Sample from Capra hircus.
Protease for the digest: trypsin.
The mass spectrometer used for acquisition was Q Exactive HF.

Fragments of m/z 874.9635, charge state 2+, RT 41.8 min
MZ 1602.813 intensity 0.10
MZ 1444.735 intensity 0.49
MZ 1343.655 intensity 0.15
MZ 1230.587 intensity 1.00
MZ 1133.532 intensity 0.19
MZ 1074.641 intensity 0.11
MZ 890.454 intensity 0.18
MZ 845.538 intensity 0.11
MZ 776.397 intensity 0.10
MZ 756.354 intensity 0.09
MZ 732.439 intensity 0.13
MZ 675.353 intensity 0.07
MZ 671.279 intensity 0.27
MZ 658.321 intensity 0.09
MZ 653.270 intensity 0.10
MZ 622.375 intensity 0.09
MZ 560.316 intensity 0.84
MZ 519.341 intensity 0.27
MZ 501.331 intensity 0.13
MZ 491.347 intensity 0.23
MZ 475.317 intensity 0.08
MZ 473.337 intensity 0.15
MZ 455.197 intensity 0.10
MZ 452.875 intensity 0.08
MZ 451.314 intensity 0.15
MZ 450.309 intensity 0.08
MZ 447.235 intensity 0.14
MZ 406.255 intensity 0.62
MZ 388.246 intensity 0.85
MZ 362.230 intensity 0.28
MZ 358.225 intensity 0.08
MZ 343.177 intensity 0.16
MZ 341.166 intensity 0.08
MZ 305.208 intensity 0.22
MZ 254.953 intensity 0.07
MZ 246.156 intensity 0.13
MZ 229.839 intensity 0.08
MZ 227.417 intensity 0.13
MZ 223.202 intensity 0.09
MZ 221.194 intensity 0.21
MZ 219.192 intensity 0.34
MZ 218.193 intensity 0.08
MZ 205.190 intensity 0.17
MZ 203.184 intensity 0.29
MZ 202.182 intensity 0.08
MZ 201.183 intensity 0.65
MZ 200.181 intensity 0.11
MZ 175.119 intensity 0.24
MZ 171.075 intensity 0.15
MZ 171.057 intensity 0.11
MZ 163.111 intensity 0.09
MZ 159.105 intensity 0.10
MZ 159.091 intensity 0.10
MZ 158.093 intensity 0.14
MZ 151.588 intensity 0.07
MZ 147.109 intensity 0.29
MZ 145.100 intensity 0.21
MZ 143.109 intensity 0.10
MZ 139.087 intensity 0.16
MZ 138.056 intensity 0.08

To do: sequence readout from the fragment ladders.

Precursor m/z 874.9635 at 2+ works out to 1747.912 Da neutral mass.

y series | from C-terminus | start H2O + H+ (19.018):
y1 175.119: +156.101 = R
y2 246.156: +71.037 = A
y4 447.235: +201.079 = a mass that would fit N + S
y5 560.316: +113.081 = L/I
y6 675.353: +115.037 = D
y7 776.397: +101.044 = T
y? 1133.532: +357.135 = a gap, left open
y? 1230.587: +97.055 = P
y? 1343.655: +113.068 = L/I
Delta (MH+ - last y): 405.26 = T with the terminal +304.21

Take a proton (1.007) as the start and read the b series from the N-terminus:
b1 406.255: +405.248 = T with the terminal +304.21
b2 519.341: +113.086 = L/I

Putting the steps together: [iTRAQ8plex]-TLP<357.135>TDL<201.079>AR. This is not a full sequence. I and L are not distinguished.

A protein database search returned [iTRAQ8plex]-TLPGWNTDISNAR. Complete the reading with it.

The gap of 357.135 is GWN, calculated 357.144.
The gap of 201.079 is SN, calculated 201.075.
Calculated mass 1747.916 Da; observed 1747.912 Da.

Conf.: 99%
Ions assigned: 175.119 is y1 +R, 246.156 is y2 +A, 447.235 is y4 +SN, 560.316 is y5 +I, 675.353 is y6 +D, 776.397 is y7 +T, 1133.532 is y10 +GWN, 1230.587 is y11 +P, 1343.655 is y12 +L, 406.255 is b1 +[iTRAQ8plex]-T, 519.341 is b2 +L, 158.093 is y1-NH3, 343.177 is y3-NH3, 658.321 is y6-NH3, 501.331 is b2-H2O, 491.347 is a2, 671.279 is PGWNTD internal, 159.091 is W immonium